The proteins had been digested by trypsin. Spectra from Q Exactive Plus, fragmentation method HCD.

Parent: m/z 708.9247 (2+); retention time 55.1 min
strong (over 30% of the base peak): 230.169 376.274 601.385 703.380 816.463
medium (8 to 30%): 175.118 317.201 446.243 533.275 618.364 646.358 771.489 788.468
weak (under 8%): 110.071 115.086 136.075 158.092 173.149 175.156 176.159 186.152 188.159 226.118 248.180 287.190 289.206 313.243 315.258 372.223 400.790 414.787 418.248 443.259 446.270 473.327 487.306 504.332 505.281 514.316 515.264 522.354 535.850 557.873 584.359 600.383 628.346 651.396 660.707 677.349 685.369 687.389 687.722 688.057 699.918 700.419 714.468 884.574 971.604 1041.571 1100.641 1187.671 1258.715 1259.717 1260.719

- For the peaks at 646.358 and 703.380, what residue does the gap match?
  A difference of 57.022 is observed; it matches glycine (G), residue mass 57.021.

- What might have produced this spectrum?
  (tmt)-SESLGIPQK(tmt), probability 99%

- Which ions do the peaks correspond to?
  601.385 -> y3, 230.169 -> tag ion, 703.380 -> b5, 376.274 -> y1, 816.463 -> b6, 788.468 -> a6, 533.275 -> b3, 446.243 -> b2, 646.358 -> b4, 317.201 -> b1, 771.489 -> y5, 618.364 -> a4, 418.248 -> a2, 504.332 -> y2, 700.419 -> precursor-H2O^2 isotope, 289.206 -> a1, 699.918 -> precursor-H2O^2, 505.281 -> a3, 714.468 -> y4, 971.604 -> y7, 226.118 -> internal PQ, 884.574 -> y6, 515.264 -> b3-H2O, 487.306 -> y2-NH3, 628.346 -> b4-H2O, 584.359 -> y3-NH3, 1100.641 -> y8, 1041.571 -> b8, 685.369 -> b5-H2O

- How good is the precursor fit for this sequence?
  The expected m/z is 708.9268, making the error -2.9 ppm.

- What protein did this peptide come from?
  Phosphatidylinositol 3,4,5-trisphosphate 5-phosphatase 1 (Inpp5d, Q9ES52), residues 308 to 316; it is shared, with other genes numbering 1.

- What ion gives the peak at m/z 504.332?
  At m/z 504.332 the ion is y2, which denotes the last 2 residues (QK), charge 1+.

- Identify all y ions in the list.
  y1, y2, y3, y4, y5, y6, y7 and y8.